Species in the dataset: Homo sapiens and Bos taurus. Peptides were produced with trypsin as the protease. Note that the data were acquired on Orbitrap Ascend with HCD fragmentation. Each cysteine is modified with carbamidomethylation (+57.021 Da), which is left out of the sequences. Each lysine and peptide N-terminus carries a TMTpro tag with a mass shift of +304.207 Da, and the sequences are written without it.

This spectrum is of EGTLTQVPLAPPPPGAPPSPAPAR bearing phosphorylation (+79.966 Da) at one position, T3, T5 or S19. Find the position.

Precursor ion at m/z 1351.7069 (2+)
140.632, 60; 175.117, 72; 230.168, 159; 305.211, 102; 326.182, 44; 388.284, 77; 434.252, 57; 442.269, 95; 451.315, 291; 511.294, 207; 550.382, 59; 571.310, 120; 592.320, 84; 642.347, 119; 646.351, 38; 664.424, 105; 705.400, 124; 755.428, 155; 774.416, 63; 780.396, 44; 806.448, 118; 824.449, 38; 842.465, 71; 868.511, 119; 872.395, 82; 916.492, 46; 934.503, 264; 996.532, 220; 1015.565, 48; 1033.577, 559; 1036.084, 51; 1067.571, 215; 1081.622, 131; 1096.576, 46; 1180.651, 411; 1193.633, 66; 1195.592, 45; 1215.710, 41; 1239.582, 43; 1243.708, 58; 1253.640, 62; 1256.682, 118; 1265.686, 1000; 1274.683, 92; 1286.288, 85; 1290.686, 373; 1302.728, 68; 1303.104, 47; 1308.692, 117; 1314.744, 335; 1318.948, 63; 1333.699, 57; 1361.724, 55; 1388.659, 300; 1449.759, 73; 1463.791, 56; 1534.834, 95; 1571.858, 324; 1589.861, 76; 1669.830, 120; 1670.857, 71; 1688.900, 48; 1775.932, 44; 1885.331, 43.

There is a fit between b7 at 1033.577, b10 at 1314.744 and y14 at 1388.659 and S19, and none between b7 at 1033.577, b10 at 1314.744 and y14 at 1388.659 and T5. Take b7 at 1033.577, b10 at 1314.744 and y14 at 1388.659: this evidence fits S19 and not T3. The modification resides on S19; written in full, EGTLTQVPLAPPPPGAPPS(ph)PAPAR.

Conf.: 0.99
Annotation: y1 (175.12) | tag ion (305.21) | y3-NH3 (326.18) | b1 (434.25) | y5 (511.29) | b3 (592.32) | b4 (705.40) | y8-H3PO4 (774.42) | b5 (806.45) | y8 (872.40) | b6-H2O (916.49) | b6 (934.50) | b7-H2O (1015.57) | b7 (1033.58) | y12-H3PO4 (1096.58) | y13-H3PO4 (1193.63) | a9 (1215.71) | b9 (1243.71) | y14-H3PO4 (1290.69) | b10 (1314.74) | y15-H3PO4 (1361.72) | y14 (1388.66) | y17-H3PO4 (1571.86) | y17 (1669.83)